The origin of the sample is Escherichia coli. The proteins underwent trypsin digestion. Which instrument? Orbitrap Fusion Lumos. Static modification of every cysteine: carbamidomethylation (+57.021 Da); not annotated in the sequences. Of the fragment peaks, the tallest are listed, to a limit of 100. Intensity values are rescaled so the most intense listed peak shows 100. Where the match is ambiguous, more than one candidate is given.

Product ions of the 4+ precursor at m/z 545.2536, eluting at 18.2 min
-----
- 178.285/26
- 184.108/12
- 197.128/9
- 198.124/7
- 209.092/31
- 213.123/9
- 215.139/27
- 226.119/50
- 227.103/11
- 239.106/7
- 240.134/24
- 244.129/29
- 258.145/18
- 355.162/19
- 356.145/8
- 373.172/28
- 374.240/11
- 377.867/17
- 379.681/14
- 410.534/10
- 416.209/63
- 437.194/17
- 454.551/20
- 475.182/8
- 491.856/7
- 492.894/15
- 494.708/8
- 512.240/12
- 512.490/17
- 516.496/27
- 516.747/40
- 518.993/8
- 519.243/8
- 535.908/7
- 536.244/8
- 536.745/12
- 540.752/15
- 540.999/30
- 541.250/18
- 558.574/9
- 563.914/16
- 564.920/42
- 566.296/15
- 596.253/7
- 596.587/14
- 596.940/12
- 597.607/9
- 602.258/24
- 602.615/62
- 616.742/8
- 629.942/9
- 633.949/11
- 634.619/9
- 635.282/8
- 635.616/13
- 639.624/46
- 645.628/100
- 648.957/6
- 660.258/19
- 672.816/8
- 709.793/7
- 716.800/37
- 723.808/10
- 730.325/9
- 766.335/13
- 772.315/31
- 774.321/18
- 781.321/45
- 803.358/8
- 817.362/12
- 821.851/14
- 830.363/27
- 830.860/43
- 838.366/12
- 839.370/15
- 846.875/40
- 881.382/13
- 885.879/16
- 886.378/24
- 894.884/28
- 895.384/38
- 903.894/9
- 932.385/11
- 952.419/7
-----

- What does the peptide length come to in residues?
  Residue count: 18.

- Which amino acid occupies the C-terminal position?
  Lysine, symbol K.

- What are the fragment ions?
    374.240 y3 +VQK
  566.296 y9++
  377.867 y9+++
  416.209 y10+++ +D
  454.551 y11+++ +D
  492.894 y12+++ +D
  803.358 y13++ +E
  535.908 y13+++
  846.875 y14++ +S
  564.920 y14+++
  602.615 y15+++ +I
  645.628 y16+++ +E
  516.496 y17++++ +K
  244.129 b2 +DK
  373.172 b3 +E
  817.362 b7
  932.385 b8 +D
  602.258 b10++ +DR
  563.914 b14+++
  952.419 b16++ +DV
  635.282 b16+++
  258.145 y2-NH3
  672.816 y11-NH3++
  730.325 y12-NH3++
  838.366 y14-NH3++
  226.119 b2-H2O
  227.103 b2-NH3
  355.162 b3-H2O
  356.145 b3-NH3
  540.752 precursor-H2O++++
  540.999 precursor-NH3++++
  516.747 y17++++ isotope
  536.244 y13+++ isotope
  541.250 precursor-NH3++++ isotope
  635.616 b16+++ isotope

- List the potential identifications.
  1. DKEISEDDDRRSQDDVQK - 99%